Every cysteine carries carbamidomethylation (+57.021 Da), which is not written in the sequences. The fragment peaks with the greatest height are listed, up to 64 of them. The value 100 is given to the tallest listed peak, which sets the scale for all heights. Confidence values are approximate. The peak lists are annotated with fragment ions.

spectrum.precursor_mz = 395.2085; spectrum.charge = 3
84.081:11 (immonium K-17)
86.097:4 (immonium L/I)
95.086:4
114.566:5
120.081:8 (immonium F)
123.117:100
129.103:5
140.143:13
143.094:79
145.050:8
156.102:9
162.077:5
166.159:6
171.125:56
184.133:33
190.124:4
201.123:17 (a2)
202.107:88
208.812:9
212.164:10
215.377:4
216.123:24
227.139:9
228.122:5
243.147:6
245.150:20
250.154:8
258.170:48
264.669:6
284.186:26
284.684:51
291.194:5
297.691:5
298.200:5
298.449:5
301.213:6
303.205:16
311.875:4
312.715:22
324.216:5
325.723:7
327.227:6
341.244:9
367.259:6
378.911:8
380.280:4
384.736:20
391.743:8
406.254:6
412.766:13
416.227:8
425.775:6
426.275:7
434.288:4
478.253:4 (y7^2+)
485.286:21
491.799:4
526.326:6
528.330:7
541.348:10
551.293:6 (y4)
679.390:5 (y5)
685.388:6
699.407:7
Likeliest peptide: DLFEKYNVR
Assignment confidence: probable
Modifications: none
Calculated mass: 1182.6033 Da
Precursor mass error: +0.3 ppm
Organism: Ectocarpus siliculosus
Measured neutral mass: 1182.604 Da

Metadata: Sample organism: Ectocarpus siliculosus. Recorded for this sample: strain: Ec32; material: histones from isolated nuclei; extract: acid-extracted histones, SDS-PAGE gel band, protease digest. Enzyme: trypsin. Instrument: Q Exactive HF-X (fragmentation by HCD).